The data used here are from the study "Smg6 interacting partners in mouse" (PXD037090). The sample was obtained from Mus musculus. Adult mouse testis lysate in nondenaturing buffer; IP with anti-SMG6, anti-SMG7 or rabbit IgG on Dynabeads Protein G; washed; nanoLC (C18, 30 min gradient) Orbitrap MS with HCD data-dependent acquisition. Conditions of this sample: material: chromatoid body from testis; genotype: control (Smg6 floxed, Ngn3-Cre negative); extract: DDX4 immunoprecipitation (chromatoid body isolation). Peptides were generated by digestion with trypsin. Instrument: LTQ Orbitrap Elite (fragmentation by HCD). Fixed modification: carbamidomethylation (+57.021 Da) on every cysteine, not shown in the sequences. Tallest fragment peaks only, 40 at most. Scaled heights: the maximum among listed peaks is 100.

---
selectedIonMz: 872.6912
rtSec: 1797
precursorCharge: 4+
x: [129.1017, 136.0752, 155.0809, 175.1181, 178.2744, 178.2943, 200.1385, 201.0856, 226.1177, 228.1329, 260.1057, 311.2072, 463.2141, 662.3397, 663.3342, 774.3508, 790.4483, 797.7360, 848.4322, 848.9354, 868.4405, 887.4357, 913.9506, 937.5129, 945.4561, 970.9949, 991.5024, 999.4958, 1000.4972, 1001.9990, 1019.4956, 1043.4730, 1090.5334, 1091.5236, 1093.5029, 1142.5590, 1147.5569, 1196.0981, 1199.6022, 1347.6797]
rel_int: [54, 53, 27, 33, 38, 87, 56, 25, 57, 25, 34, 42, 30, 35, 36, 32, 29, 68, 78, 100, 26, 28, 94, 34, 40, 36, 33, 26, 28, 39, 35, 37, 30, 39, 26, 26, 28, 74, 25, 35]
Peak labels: none
Best candidate: no reliable match
Measured neutral mass: 3486.736 Da